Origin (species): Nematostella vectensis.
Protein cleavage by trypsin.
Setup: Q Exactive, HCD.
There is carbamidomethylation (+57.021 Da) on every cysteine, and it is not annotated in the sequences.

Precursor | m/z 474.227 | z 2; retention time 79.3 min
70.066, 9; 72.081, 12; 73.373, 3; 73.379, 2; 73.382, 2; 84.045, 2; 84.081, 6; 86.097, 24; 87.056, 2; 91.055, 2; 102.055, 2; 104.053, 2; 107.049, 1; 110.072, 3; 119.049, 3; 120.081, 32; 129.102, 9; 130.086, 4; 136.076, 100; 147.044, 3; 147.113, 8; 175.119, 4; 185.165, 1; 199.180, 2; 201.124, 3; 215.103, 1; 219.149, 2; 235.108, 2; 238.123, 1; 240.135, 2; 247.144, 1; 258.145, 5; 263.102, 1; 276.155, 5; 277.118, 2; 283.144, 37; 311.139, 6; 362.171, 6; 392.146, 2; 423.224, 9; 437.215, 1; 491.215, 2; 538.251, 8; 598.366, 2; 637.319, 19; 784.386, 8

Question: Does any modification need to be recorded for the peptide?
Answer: Nope.

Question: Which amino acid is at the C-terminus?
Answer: Lysine (K).

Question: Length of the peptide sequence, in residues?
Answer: 7 amino acid residues.

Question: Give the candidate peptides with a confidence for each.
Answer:
  YFVDFEK (near certain)

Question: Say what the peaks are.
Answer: 147.113 y1, 276.155 y2, 423.224 y3, 538.251 y4, 637.319 y5, 784.386 y6, 311.139 b2, 129.102 y1-H2O, 130.086 y1-NH3, 258.145 y2-H2O, 283.144 a2, 215.103 internal-VD, 219.149 internal-FV-CO, 235.108 internal-DF-CO, 247.144 internal-FV, 263.102 internal-DF, 277.118 internal-FE, 362.171 internal-FVD, 392.146 internal-DFE, 491.215 internal-VDFE, 72.081 imm. V, 84.045 imm. E-H2O, 84.081 imm. K-NH3, 102.055 imm. E, 120.081 imm. F, 136.076 imm. Y

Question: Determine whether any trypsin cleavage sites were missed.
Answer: It has none.

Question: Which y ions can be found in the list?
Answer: y1, y2, y3, y4, y5 and y6.

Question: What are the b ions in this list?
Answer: b2.